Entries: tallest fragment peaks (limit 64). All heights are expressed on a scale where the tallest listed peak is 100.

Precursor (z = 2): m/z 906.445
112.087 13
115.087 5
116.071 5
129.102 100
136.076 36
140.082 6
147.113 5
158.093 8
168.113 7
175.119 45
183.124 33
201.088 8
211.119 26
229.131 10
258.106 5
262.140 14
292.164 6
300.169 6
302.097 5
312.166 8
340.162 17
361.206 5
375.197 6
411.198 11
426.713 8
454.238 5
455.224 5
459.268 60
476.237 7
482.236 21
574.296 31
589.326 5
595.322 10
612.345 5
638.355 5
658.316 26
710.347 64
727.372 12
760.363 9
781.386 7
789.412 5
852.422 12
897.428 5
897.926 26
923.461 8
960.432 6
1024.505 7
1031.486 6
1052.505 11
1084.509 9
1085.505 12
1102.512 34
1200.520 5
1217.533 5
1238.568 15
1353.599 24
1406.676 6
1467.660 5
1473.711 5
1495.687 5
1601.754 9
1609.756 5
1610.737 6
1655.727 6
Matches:
1. GGYKPTANAYEALDVDK | 90%
Modified residues: none | Matched intensity: 26% | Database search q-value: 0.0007 | Precursor neutral mass: 1810.875 Da | Order taken from the database: G1-K4, P5-Y10, E11-A12
Peak annotations:
129.102: y1-H2O+
136.076: imm(Y)
147.113: y1+
262.140: y2+
361.206: y3+
476.237: y4+
589.326: y5+
658.316: b7-NH3+
789.412: y7+
897.428: prec-H2O++
897.926: prec-NH3++
1406.676: y13+

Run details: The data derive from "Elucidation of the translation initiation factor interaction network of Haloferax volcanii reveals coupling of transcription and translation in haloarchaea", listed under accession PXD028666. The sample originates from Haloferax volcanii. Sample details: material: cytoplasmic extract, nickel affinity eluate; extract: His6-tag co-affinity isolation, tryptic digest. The digest was prepared with trypsin. Acquired on LTQ Orbitrap Velos with HCD.